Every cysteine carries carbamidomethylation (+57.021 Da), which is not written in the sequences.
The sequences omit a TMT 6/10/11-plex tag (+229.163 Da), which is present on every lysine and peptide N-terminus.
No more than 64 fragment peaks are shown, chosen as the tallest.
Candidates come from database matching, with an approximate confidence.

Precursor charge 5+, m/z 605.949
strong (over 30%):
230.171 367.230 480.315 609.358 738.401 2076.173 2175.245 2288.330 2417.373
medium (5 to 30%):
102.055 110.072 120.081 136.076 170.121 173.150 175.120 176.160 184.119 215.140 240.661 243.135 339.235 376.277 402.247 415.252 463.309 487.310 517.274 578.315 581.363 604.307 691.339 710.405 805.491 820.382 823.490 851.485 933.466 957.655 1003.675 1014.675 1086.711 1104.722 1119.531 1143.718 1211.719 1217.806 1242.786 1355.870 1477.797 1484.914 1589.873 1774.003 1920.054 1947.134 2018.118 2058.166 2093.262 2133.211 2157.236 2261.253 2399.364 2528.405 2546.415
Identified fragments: 175.120 -> y1, 402.247 -> y3, 517.274 -> y4, 604.307 -> y5, 691.339 -> y6, 820.382 -> y7, 933.466 -> y8, 1119.531 -> y10, 1589.873 -> y12, 1947.134 -> y13, 2076.173 -> y14, 2175.245 -> y15, 2288.330 -> y16, 2417.373 -> y17, 2546.415 -> y18, 367.230 -> b1, 184.119 -> b1++, 480.315 -> b2, 240.661 -> b2++, 609.358 -> b3, 738.401 -> b4, 851.485 -> b5, 2093.262 -> b12, 1211.719 -> b15++, 2058.166 -> y14-H2O, 2157.236 -> y15-H2O, 2399.364 -> y17-H2O, 2528.405 -> y18-H2O, 339.235 -> a1, 581.363 -> a3, 710.405 -> a4, 823.490 -> a5, 215.140 -> int LE-CO, 243.135 -> int LE, 487.310 -> int EK, 957.655 -> int EKLK, 102.055 -> imm. E, 110.072 -> imm. H, 230.171 -> whole tag
Best candidate: HLEEIVEKLKGELESSDQVR
Certainty: 99%
Elemental formula: C124[13C]12H228N31[15N]3O42
Monoisotopic mass: 3024.7064 Da
Bonds covered: 16 of 19
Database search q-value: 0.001
From protein: Ribosome-binding protein 1 (RRBP1, Q9P2E9)
Residues: 1176-1195
Taxon: Homo sapiens
Measured neutral mass: 3024.709 Da
Order not fixed by the main ion series: L9-K10, G11-E12, Q18-V19

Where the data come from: This one is from Homo sapiens. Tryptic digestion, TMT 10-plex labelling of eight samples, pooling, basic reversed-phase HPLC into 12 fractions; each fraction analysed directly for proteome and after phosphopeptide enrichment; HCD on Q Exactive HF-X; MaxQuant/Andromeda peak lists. Experimental condition: strain: iPSC line with NKX2-1 GFP and SFTPC tdTomato reporters; material: iPSC-derived alveolar epithelial type 2 cells; genotype: doxycycline-inducible KRAS G12D in AAVS1; extract: whole proteome; tmt mix: doxycycline vs vehicle. Digestion was done with trypsin. The instrument was Q Exactive HF-X. Where isotope peaks gave a fragment's charge, it was converted to its singly charged m/z.